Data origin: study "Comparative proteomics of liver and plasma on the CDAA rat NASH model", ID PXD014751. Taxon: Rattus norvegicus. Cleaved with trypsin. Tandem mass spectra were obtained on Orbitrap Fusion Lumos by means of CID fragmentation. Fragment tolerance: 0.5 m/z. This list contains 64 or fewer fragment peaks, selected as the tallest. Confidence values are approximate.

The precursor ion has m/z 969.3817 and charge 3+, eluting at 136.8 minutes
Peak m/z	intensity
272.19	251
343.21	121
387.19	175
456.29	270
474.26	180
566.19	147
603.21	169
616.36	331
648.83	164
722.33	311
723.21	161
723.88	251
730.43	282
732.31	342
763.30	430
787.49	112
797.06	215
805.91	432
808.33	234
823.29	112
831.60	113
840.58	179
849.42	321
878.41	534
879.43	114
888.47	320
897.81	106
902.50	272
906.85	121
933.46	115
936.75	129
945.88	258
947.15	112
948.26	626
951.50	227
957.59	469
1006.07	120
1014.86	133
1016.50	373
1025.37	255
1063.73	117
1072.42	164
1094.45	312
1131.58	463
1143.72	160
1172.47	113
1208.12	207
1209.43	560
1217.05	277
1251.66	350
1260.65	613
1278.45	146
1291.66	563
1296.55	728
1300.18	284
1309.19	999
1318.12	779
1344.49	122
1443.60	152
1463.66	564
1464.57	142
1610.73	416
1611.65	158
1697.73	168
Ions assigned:
| m/z | ion |
|---|---|
| 272.19 | y2+ |
| 387.19 | y3+ |
| 474.26 | y4+ |
| 603.21 | y5+ |
| 763.30 | y6+ |
| 878.41 | y7+ |
| 1094.45 | y9+ |
| 1209.43 | y10+ |
| 1296.55 | y11+ |
| 648.83 | y11++ |
| 1443.60 | y12+ |
| 722.33 | y12++ |
| 808.33 | y14++ |
| 888.47 | y15++ |
| 945.88 | y16++ |
| 343.21 | b1+ |
| 616.36 | b3+ |
| 730.43 | b4+ |
| 787.49 | b5+ |
| 902.50 | b6+ |
| 1016.50 | b7+ |
| 1131.58 | b8+ |
| 1291.66 | b9+ |
| 1463.66 | b11+ |
| 732.31 | b11++ |
| 1610.73 | b12+ |
| 805.91 | b12++ |
| 1697.73 | b13+ |
| 849.42 | b13++ |
| 906.85 | b14++ |
| 1014.86 | b16++ |
| 1072.42 | b17++ |
| 1260.65 | b20++ |
| 1318.12 | b21++ |
| 1278.45 | y11-H2O+ |
| 797.06 | b12-H2O++ |
| 840.58 | b13-H2O++ |
| 1006.07 | b16-H2O++ |
| 1063.73 | b17-H2O++ |
| 1143.72 | b18-H2O++ |
| 1208.12 | b19-H2O++ |
| 1251.66 | b20-H2O++ |
| 1309.19 | b21-H2O++ |
| 456.29 | b2+ or y4-H2O+ |
| 1217.05 | b19++ or y21-H2O++ |
| 879.43 | y7+ isotope |
| 1464.57 | b11+ isotope |
| 1611.65 | b12+ isotope |
Proposed peptide: [TMT6plex]-LLC[Carbamidomethyl]NGDNDC[Carbamidomethyl]GDFSDESDC[Carbamidomethyl]ESDPR [very strong]
Modifications: a TMT 6/10/11-plex tag on the N-terminus, carbamidomethylation on C3, carbamidomethylation on C9 and carbamidomethylation on C18 | Chemical formula: C110[13C]4H173N32[15N]O50S3 | Precursor mass error: -1.5 ppm | Protein: Complement component C9 (C9, Q62930)